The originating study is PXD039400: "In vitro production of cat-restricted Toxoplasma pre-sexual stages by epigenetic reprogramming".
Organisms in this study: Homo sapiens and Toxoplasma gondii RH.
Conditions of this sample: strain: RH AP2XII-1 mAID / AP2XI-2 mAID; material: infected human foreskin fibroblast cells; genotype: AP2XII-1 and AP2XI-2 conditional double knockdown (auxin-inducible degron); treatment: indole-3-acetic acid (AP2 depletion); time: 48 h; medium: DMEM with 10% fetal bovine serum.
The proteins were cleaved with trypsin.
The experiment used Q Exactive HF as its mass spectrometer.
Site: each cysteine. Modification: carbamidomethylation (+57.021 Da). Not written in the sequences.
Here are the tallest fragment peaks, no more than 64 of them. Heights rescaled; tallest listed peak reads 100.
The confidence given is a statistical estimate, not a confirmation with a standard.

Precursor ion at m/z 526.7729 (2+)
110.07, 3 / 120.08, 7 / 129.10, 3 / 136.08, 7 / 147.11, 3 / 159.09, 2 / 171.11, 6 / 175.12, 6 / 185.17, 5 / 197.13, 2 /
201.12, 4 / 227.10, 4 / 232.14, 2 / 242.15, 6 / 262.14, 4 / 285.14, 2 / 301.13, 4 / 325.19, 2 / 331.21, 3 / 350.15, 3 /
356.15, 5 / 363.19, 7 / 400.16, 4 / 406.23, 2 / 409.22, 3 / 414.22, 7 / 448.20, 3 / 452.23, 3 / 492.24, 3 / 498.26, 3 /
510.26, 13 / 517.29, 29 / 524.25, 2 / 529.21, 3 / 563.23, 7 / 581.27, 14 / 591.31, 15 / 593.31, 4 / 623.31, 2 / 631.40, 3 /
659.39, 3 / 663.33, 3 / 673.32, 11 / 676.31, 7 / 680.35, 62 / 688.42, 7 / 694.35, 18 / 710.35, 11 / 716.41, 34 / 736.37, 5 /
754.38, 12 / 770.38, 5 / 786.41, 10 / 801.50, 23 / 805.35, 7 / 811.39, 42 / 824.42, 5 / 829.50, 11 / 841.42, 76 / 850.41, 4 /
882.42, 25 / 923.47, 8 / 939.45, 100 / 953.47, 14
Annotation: {"y1 +R": 175.12, "y2 +G": 232.14, "y3 +V": 331.21, "y4 +W": 517.29, "y5 +Y": 680.35, "y6 +M": 811.39, "y7 +A": 882.42, "y8 +G": 939.45, "b2 +LG": 171.11, "b3 +A": 242.15, "y5-NH3": 663.33, "internal YW": 350.15, "imm Y": 136.08, "imm W": 159.09}
Best match: LGAMYWVGR (0.99)
Modifications: none
Formula: C49H73N13O11S
Calculated monoisotopic mass: 1051.5273 Da
Precursor mass error: +3.7 ppm
Likely interfering peptide: VIFLENYR, charge 2, m/z 527.29; its peaks: y3 452.23, y4 581.27, y5 694.35, y6 841.42